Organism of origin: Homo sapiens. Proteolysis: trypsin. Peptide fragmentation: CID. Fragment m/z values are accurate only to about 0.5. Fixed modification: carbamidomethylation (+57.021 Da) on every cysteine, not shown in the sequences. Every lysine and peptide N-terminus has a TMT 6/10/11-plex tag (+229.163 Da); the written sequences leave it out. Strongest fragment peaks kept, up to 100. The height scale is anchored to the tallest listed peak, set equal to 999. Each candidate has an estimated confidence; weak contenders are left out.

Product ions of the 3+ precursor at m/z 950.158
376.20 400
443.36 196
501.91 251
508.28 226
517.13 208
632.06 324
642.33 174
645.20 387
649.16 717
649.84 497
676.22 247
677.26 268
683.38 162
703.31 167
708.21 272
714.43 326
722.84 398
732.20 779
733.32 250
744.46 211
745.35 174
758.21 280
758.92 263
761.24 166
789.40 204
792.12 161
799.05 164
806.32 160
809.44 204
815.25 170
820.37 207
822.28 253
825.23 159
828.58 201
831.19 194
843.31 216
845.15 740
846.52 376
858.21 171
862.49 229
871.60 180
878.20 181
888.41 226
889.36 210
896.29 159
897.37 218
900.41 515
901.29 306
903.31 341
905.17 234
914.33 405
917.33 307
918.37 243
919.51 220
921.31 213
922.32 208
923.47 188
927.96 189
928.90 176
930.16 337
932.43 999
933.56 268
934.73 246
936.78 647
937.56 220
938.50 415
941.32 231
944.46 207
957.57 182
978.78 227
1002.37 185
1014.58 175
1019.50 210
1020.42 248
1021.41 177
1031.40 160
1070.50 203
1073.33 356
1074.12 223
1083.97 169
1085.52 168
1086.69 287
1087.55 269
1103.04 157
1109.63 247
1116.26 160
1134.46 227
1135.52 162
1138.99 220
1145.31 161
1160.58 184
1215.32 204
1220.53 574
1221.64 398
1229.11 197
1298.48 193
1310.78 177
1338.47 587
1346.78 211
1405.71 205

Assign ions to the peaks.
{"y4": 508.28, "b3": 517.13, "b4": 632.06, "y5": 645.20, "b11(2+)": 722.84, "y6": 732.20, "y6 iso1": 733.32, "b12(2+)": 758.21, "b6": 820.37, "y7": 845.15, "b14(2+)": 888.41, "b7-H2O": 903.31, "b7": 921.31, "b16(2+) or b8-H2O": 1002.37, "b8": 1020.42, "b8 iso1": 1021.41, "y9": 1073.33, "b9": 1134.46, "b9 iso1": 1135.52, "y10": 1220.53, "y10 iso1": 1221.64}

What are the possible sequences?
1. VGMDSTTVNYFALFEVISHSFVR: 99%

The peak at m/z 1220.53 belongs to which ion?
m/z 1220.53 = y10; the last 10 residues (FEVISHSFVR), charge 1+.